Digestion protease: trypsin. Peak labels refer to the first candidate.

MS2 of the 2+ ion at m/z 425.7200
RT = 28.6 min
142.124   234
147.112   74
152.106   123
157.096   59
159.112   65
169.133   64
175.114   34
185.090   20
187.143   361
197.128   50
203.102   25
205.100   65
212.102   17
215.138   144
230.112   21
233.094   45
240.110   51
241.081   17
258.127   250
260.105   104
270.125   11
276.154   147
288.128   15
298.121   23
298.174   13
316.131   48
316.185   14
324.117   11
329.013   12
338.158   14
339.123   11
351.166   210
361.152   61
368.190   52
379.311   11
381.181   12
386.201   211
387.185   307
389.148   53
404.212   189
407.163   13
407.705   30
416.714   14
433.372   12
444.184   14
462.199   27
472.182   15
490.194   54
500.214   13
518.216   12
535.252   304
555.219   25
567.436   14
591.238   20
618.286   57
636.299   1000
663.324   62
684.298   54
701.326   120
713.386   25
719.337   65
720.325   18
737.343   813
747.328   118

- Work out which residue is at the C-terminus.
  Lysine (K)

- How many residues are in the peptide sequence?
  Number of residues: 7.

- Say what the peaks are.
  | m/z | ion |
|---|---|
| 147.112 | y1 |
| 276.154 | y2 |
| 404.212 | y3 |
| 535.252 | y4 |
| 636.299 | y5 |
| 737.343 | y6 |
| 215.138 | b2 |
| 316.185 | b3 |
| 386.201 | y3-H2O |
| 387.185 | y3-NH3 |
| 618.286 | y5-H2O |
| 719.337 | y6-H2O |
| 720.325 | y6-NH3 |
| 197.128 | b2-H2O |
| 298.174 | b3-H2O |
| 187.143 | a2 |
| 416.714 | precursor-H2O 2+ |
| 185.090 | internal-TT-H2O |
| 203.102 | internal-TT |
| 205.100 | internal-TM-CO |
| 233.094 | internal-TM |
| 260.105 | internal-MQ |
| 361.152 | internal-TMQ |
| 389.148 | internal-MQE |
| 462.199 | internal-TTMQ |
| 490.194 | internal-TMQE |

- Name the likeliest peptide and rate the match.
  LTTMQEK
Estimated probability: 99%
Next best: none found